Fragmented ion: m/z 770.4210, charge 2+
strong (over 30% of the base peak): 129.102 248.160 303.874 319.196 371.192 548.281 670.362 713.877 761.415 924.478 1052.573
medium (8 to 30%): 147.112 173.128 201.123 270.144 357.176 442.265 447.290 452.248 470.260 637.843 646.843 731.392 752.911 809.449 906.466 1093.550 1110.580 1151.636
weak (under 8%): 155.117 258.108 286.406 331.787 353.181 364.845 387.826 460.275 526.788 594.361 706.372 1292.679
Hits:
1) LSSTVKDTNFKATK 99%
PTMs: none; Formula: C67H114N18O23; Precursor mass error: -1.9 ppm; Cleavages seen: 11 of 13; Protein match: Titin (TTN, Q8WZ42); Protein positions: 14760-14773; Organism: Homo sapiens; Precursor neutral mass: 1538.827 Da; Order taken from the database: S3-T4, T8-N9
What each peak is: y1-H2O 129.102; y1 147.112; a2 173.128; b2 201.123; y2 248.160; b3-H2O 270.144; y3 319.196; b4-H2O 371.192; y4 447.290; b5-H2O 470.260; y9(2+) 526.788; y5 594.361; b12-H2O(2+) 637.843; b12(2+) 646.843; y12(2+) 670.362; y13(2+) 713.877; b7 731.392; precursor-H2O(2+) 761.415; y7 809.449; y8-H2O 906.466; y8 924.478; y9 1052.573; b10 1093.550; y10 1151.636; b12 1292.679

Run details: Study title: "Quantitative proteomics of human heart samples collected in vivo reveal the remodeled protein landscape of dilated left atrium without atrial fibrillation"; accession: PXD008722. Sample species: Homo sapiens. Sample details: material: right atrium biopsy; clinical group: mitral valve regurgitation; fraction: 12. Digestion was done with trypsin. Which instrument and fragmentation? Q Exactive and HCD.